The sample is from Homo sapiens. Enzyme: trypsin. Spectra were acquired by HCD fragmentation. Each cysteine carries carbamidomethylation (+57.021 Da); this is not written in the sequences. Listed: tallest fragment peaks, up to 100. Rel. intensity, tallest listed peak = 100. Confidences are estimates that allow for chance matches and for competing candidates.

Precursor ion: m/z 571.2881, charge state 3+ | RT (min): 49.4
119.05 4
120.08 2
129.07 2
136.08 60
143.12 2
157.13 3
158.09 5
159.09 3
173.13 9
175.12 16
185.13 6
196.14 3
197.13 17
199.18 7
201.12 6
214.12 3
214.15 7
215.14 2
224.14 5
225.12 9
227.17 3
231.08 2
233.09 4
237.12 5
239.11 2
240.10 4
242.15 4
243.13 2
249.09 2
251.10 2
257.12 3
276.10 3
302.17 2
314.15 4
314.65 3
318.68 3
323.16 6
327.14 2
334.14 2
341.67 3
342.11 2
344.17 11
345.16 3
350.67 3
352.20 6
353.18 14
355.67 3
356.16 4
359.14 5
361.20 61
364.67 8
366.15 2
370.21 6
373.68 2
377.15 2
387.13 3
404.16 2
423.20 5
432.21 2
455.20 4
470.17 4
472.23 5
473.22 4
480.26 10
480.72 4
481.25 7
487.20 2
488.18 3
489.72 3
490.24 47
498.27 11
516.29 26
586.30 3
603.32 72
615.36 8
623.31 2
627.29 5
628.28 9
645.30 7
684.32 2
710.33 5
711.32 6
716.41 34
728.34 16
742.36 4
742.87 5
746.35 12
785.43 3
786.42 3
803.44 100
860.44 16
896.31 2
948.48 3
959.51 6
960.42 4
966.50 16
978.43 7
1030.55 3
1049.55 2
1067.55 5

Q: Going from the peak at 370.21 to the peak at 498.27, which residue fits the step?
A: Between the peaks lies a gap of 128.06, matching glutamine (Q), for which the residue mass is 128.06.

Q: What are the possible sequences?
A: QLQQM(+15.99)TYSLIEWR - 99%

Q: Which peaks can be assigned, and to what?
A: [(803.44, "y6"), (603.32, "y4"), (361.20, "y2"), (136.08, "Imm-Y"), (490.24, "y3"), (716.41, "y5"), (728.34, "b6-H2O"), (966.50, "y7"), (175.12, "y1"), (353.18, "b3-NH3"), (746.35, "b6"), (498.27, "b4"), (344.17, "y2-NH3"), (480.26, "b4-H2O"), (173.13, "SL-CO internal"), (628.28, "b5-NH3"), (225.12, "b2-NH3"), (978.43, "b8-H2O"), (199.18, "LI-CO internal"), (645.30, "b5"), (214.15, "a2"), (370.21, "b3"), (201.12, "SL internal"), (352.20, "b3-H2O"), (1067.55, "y8"), (472.23, "y3-H2O"), (224.14, "b2-H2O"), (158.09, "y1-NH3"), (627.29, "b5-H2O"), (359.14, "QM(+15.99)T-H2O internal"), (242.15, "b2"), (473.22, "y3-NH3"), (233.09, "YS-H2O internal"), (159.09, "Imm-W"), (785.43, "y6-H2O"), (276.10, "QM(+15.99) internal"), (257.12, "QQ internal"), (586.30, "y4-NH3"), (227.17, "LI internal"), (231.08, "M(+15.99)T-H2O internal"), (404.16, "QQM(+15.99) internal"), (243.13, "IE internal"), (302.17, "y4²⁺"), (251.10, "YS internal"), (249.09, "M(+15.99)T internal"), (1049.55, "y8-H2O"), (377.15, "QM(+15.99)T internal"), (215.14, "IE-CO internal")]

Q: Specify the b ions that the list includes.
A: b2, b3, b4, b5 and b6.

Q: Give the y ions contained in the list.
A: y1, y2, y3, y4, y5, y6, y7 and y8.

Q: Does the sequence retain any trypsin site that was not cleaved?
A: None were missed.

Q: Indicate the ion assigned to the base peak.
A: m/z 803.44 = y6; the last 6 residues (SLIEWR), charge 1+.